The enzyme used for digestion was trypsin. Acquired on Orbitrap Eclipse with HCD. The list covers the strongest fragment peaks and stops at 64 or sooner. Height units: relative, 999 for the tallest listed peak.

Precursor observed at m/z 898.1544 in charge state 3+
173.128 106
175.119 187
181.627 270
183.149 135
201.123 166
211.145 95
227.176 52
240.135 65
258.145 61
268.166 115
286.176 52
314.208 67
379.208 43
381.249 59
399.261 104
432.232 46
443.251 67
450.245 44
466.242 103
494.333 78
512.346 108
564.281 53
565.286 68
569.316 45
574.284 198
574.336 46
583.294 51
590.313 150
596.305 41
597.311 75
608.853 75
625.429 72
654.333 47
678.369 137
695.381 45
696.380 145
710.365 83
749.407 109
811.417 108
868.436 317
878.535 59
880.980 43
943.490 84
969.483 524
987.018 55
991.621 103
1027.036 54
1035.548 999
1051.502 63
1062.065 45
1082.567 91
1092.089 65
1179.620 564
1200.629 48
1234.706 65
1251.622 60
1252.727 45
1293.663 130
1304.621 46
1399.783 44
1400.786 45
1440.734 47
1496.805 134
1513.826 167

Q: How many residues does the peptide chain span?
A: 25 residues.

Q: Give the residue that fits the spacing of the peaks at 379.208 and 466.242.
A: Taking the difference yields 87.034, in agreement with serine (S), residue mass 87.032.

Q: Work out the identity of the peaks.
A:
175.12	y1+
379.21	y3+
466.24	y4+
710.37	y6+
811.42	y7+
868.44	y8+
969.48	y9+
1082.57	y10+
1179.62	y11+
590.31	y11++
1293.66	y12+
1440.73	y13+
201.12	b2+
314.21	b3+
443.25	b4+
286.18	b5++
878.54	b8+
991.62	b9+
1252.73	b12+
1399.78	b13+
1513.83	b14+
574.34	b11-H2O++
1234.71	b12-H2O+
1496.81	b14-NH3+
173.13	a2+
183.15	int. PI-CO
211.15	int. PI
227.18	int. LI
240.14	int. EK-H2O
258.15	int. EK
1400.79	b13+ isotope

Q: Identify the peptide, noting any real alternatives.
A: {"SLIEKPPILSSSFNPITGTMLSGFR": "99%"}
Looks chimeric with: LTALLLPPDPIVINHVISVDPSDQK (3+, m/z 898.84): b4+ 399.26, b5+ 512.35, y5+ 574.28, b6+ 625.43